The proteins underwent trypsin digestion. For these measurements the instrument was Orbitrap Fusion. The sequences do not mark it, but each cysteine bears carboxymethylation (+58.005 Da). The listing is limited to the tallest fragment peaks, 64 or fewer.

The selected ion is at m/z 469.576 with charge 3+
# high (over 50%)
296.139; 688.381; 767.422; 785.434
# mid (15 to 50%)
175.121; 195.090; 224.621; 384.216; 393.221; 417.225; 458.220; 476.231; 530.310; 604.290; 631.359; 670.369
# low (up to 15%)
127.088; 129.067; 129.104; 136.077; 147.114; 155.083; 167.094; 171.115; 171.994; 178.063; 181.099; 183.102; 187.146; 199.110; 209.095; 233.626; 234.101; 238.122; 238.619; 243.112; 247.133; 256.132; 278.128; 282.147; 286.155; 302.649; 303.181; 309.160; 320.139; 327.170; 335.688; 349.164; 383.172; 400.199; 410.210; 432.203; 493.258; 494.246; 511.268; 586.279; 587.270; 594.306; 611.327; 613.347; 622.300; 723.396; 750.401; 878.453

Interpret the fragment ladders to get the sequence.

With a charge of 3+, the precursor at m/z 469.576 amounts to 1405.706 Da as a neutral molecule.

y ladder from the C-terminus, baseline water + proton = 19.018:
y1 175.121: +156.103 = R
y2 303.181: +128.060 = Q
y3 417.225: +114.044 = N
y4 530.310: +113.085 = L/I
y5 631.359: +101.049 = T
y6 688.381: +57.022 = G
y7 785.434: +97.053 = P
Gap between the last y ion and the whole peptide (MH+): 621.28 = residues left unassigned

The b series goes from the N-terminus, and its starting value is a proton (1.007):
b2 195.090: +194.083 = a mass that would fit G + H
b3 296.139: +101.049 = T
b5 494.246: +198.107 = a mass that would fit P + T
b6 622.300: +128.054 = Q

Putting the steps together: <gap 194.083>T<gap 198.107>QPGTLNQR. This is not a full sequence. L = Leu or Ile.

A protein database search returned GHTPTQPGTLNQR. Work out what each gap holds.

194.083 = GH (calculated 194.080)
198.107 = PT (calculated 198.100)
The peptide's calculated mass is 1405.706 Da.

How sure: near certain
Annotation: 175.121 (y1); 303.181 (y2); 417.225 (y3); 530.310 (y4); 631.359 (y5); 688.381 (y6); 785.434 (y7); 393.221 (y7^2+); 195.090 (b2); 296.139 (b3); 494.246 (b5); 622.300 (b6); 286.155 (y2-NH3); 400.199 (y3-NH3); 613.347 (y5-H2O); 670.369 (y6-H2O); 335.688 (y6-H2O^2+); 767.422 (y7-H2O); 384.216 (y7-H2O^2+); 278.128 (b3-H2O); 476.231 (b5-H2O); 238.619 (b5-H2O^2+); 604.290 (b6-H2O); 302.649 (b6-H2O^2+); 167.094 (a2); 594.306 (a6); 127.088 (int PG-CO); 155.083 (int PG); 171.115 (int TP-CO); 181.099 (int TP-H2O); 199.110 (int TP); 238.122 (int PGT-H2O); 243.112 (int NQ); 256.132 (int PGT); 309.160 (int PTQ-H2O); 327.170 (int PTQ)